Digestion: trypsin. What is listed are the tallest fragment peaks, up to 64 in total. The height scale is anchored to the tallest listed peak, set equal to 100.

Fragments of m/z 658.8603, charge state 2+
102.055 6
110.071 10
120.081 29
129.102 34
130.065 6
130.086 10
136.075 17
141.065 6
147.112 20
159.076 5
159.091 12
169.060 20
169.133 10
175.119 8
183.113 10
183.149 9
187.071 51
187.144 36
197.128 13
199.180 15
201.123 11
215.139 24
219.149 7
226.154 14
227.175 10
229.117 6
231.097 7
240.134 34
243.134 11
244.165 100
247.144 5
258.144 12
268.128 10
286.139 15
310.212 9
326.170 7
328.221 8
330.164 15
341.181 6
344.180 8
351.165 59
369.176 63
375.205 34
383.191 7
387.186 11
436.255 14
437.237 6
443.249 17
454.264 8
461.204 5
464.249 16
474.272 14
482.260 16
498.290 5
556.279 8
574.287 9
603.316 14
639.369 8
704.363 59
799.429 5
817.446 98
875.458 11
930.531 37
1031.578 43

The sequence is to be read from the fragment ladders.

Since the precursor at m/z 658.8603 has charge 2+, its neutral mass is 1315.706 Da.

Reading the y ions from the C-terminus, with water plus a proton (19.018) as the start:
y1 147.112: +128.094 = K
y2 244.165: +97.053 = P
y3 375.205: +131.040 = M
y4 474.272: +99.067 = V
y5 603.316: +129.044 = E
y6 704.363: +101.047 = T
y7 817.446: +113.083 = L/I
y8 930.531: +113.085 = L/I
y9 1031.578: +101.047 = T
Step from the final y ion to the whole peptide (MH+): 285.14 = a gap (could be E + R, or V + W, in either order)

The b series goes from the N-terminus, and its starting value is a proton (1.007):
b? 187.071: +186.064 = a gap (could be W, or A + D, or E + G, in either order)
b? 286.139: +99.068 = V
b? 387.186: +101.047 = T

Together the steps give (186.064 Da)VTLLTEVMPK, with each open stretch written as its mass. Mass does not tell L from I, so L stands for either.

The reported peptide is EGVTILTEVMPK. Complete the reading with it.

- EG: calculated 186.064, observed 186.064
Whole peptide: calculated 1315.706 Da, measured 1315.706.

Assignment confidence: 0.99
Labelled peaks: a1 102.055 | y1-H2O 129.102 | y1-NH3 130.086 | y1 147.112 | a2 159.076 | b2-H2O 169.060 | int VT-H2O 183.113 | b2 187.071 | int TI-CO 187.144 | int TI-H2O 197.128 | int IL-CO 199.180 | int VT 201.123 | int TI 215.139 | y2-H2O 226.154 | int IL 227.175 | int EV 229.117 | int TE 231.097 | y2 244.165 | a3 258.144 | b3-H2O 268.128 | b3 286.139 | int TIL-H2O 310.212 | int LTE-H2O 326.170 | int TIL 328.221 | int TEV 330.164 | int LTE 344.180 | b4-H2O 369.176 | y3 375.205 | b4 387.186 | int LTEV 443.249 | int TEVM 461.204 | y4 474.272 | b5-H2O 482.260 | y5 603.316 | y6 704.363 | y7-H2O 799.429 | y7 817.446 | y8 930.531 | y9 1031.578